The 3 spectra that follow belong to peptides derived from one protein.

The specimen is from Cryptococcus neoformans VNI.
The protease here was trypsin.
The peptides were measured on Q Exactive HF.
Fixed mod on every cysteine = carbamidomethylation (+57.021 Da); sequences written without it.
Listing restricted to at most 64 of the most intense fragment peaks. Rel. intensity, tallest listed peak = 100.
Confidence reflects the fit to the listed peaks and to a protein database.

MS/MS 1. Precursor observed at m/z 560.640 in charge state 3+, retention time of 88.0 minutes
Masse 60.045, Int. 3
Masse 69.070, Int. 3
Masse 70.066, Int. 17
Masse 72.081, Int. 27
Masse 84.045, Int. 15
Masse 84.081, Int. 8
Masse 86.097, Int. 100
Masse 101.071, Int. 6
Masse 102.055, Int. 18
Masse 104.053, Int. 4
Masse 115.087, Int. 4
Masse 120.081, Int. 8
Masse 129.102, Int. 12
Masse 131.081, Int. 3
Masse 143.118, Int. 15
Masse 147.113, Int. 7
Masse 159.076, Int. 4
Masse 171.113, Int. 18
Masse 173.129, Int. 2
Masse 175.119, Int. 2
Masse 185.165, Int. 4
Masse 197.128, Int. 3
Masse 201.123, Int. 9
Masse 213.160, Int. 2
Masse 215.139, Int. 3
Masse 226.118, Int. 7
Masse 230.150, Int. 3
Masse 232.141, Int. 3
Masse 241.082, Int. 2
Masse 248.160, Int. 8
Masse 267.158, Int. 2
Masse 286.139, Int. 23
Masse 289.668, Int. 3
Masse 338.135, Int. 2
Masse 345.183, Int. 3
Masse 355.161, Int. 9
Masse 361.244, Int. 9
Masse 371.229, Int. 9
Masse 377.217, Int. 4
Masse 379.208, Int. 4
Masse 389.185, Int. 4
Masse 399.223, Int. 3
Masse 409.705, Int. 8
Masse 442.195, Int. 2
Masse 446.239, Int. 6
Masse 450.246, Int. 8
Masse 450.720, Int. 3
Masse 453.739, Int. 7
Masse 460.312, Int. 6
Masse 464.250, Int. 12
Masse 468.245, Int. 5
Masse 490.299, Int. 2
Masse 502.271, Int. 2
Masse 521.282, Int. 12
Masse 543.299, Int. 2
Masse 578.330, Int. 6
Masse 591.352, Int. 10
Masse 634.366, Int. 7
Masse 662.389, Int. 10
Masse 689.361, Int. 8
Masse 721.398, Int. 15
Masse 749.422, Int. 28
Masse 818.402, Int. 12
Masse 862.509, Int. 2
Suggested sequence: KTFSPQEISAMVLTK
Confidence: very high, 99%
Assignments:
60.05	imm(S)
70.07	imm(P)
72.08	imm(V)
84.05	imm(E-H2O)
84.08	imm(K-NH3)
86.10	imm(L/I)
101.07	imm(Q)
102.06	imm(E)
104.05	imm(M)
120.08	imm(F)
129.10	y(1)-H2O
131.08	SA-CO internal
147.11	y(1)
159.08	SA internal
173.13	IS-CO internal
185.17	VL-CO internal
197.13	LT-H2O internal
201.12	IS internal
213.16	VL internal
215.14	LT internal
226.12	PQ internal
230.15	b(2)
248.16	y(2)
345.18	b(6)^2+
355.16	PQE internal
361.24	y(3)
377.22	b(3)
389.19	SAMV internal
409.71	b(7)^2+
442.20	SPQE internal
446.24	b(4)-H2O
460.31	y(4)
464.25	b(4)
468.25	PQEI internal
591.35	y(5)
662.39	y(6)
689.36	b(6)
749.42	y(7)
818.40	b(7)
862.51	y(8)
Probable second peptide in the scan: VADISLAAFGR (2+), giving b(2) 171.11, y(1) 175.12, y(2) 232.14, b(3) 286.14, y(3) 379.21, b(4) 399.22, y(4) 450.25, y(5) 521.28, y(6) 634.37, y(7) 721.40

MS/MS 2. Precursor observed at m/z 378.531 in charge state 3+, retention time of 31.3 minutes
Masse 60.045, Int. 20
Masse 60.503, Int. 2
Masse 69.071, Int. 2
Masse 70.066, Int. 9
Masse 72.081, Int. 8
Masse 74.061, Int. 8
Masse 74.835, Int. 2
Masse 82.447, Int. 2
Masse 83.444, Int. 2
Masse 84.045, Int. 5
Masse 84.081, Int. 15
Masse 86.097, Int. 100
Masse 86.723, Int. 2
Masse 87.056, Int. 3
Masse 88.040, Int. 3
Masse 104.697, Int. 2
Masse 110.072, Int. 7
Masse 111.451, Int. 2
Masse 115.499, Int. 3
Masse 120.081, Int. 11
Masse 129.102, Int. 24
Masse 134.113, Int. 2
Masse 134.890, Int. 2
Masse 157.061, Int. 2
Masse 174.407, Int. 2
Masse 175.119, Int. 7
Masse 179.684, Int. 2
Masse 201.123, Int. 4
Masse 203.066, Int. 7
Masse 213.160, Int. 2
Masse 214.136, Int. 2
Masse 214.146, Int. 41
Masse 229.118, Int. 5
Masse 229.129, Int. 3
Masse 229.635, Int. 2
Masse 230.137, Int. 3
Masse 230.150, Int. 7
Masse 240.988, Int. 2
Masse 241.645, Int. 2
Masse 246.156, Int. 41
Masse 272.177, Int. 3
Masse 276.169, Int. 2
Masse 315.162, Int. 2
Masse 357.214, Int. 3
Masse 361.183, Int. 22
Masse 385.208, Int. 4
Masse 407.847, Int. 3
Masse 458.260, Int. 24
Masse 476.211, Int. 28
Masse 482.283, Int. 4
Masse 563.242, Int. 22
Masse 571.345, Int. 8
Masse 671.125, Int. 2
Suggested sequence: TKLDISDDAR
Confidence: very high, 99%
Assignments:
60.05	imm(S)
74.06	a(1)
84.08	imm(K-NH3)
86.10	imm(L/I)
88.04	imm(D)
175.12	y(1)
201.12	IS internal
203.07	SD internal
229.12	LD internal
229.13	y(2)-NH3
229.64	b(4)^2+
230.15	b(2)
246.16	y(2)
357.21	KLD internal
361.18	y(3)
458.26	b(4)
476.21	y(4)
563.24	y(5)
571.35	b(5)

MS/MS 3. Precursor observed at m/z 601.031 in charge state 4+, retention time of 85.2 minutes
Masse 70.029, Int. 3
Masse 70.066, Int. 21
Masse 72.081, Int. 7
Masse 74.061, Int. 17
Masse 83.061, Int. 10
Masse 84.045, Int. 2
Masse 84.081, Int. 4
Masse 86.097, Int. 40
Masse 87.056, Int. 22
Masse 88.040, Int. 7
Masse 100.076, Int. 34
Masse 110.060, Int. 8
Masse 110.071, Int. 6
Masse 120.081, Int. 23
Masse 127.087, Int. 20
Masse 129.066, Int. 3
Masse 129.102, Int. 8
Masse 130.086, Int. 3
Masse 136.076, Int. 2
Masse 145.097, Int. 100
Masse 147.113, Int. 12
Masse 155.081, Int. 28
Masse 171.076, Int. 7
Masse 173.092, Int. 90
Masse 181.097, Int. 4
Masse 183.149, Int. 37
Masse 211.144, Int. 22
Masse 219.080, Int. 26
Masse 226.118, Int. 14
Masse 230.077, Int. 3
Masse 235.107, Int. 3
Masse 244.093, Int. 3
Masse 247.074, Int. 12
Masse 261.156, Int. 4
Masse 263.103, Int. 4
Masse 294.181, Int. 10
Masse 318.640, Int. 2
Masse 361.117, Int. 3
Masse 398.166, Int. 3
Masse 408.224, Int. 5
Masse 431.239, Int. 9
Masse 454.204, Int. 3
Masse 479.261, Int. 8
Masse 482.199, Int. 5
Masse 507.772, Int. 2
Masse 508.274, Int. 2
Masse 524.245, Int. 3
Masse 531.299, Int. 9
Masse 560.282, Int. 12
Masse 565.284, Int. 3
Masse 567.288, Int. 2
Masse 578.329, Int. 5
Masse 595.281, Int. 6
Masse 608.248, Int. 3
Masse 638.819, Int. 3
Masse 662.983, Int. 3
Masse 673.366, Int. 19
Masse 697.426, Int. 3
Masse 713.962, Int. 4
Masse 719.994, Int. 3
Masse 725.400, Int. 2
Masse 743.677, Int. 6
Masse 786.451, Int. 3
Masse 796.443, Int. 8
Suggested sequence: ATAGDTHLGGEDFDNNLLEHFK
Confidence: very high, 99%
Assignments:
74.06	y(1)^2+
84.05	imm(E-H2O)
84.08	imm(K-NH3)
86.10	imm(L/I)
87.06	imm(N)
88.04	imm(D)
110.07	imm(H)
120.08	imm(F)
129.07	AG internal
129.10	y(1)-H2O
130.09	y(1)-NH3
145.10	a(2)
147.11	y(1)
155.08	b(2)-H2O
173.09	b(2)
226.12	b(3)-H2O
230.08	DN internal
235.11	DF-CO internal
244.09	AGD internal
263.10	DF internal
294.18	y(2)
318.64	b(7)-H2O^2+
398.17	b(5)-H2O
431.24	y(3)
507.77	y(8)^2+
508.27	y(8)^2+ 13C
560.28	y(4)
565.28	y(9)^2+
638.82	y(10)^2+
673.37	y(5)
719.99	y(19)^3+
743.68	y(20)^3+
786.45	y(6)

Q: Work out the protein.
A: non-chaperonin molecular chaperone ATPase (CNAG_00334, J9VEL7).

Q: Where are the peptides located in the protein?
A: KTFSPQEISAMVLTK (116-130), ATAGDTHLGGEDFDNNLLEHFK (225-246), TKLDISDDAR (253-262).

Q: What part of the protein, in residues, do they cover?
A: Coverage 8% (47/614 residues).